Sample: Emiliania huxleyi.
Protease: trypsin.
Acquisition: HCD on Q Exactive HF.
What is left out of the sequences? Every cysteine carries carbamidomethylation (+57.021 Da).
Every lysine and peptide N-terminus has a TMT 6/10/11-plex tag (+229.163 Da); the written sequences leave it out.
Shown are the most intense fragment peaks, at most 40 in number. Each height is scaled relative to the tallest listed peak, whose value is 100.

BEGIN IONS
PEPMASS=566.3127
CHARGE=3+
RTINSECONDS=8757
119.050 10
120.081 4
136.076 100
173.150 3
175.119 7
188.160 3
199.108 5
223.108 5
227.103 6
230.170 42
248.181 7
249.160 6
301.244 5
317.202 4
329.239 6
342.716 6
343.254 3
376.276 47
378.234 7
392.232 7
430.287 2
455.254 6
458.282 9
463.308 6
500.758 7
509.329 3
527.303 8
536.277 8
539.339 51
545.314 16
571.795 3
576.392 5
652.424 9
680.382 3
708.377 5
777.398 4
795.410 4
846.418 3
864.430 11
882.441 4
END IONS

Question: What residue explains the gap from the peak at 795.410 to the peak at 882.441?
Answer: The interval measures 87.031 and matches serine (S), residue mass 87.032.

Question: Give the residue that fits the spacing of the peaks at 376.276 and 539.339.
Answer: Observed 163.063, residue mass 163.063, matched to tyrosine (Y).

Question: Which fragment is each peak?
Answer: y1 +K (376.276), y2 +Y (539.339), y3 +I (652.424), b1 +V (329.239), b2 +E (458.282), b3 +S (545.314), b4 +Y (708.377), b5 +S (795.410), b6 +S (882.441), b3-18 (527.303), b5-18 (777.398), b6-18 (864.430), a1 (301.244), a2 (430.287), a4 (680.382), imm Y (136.076), cleaved tag (230.170)

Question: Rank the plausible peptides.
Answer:
1. VESYSSYIYK [0.99]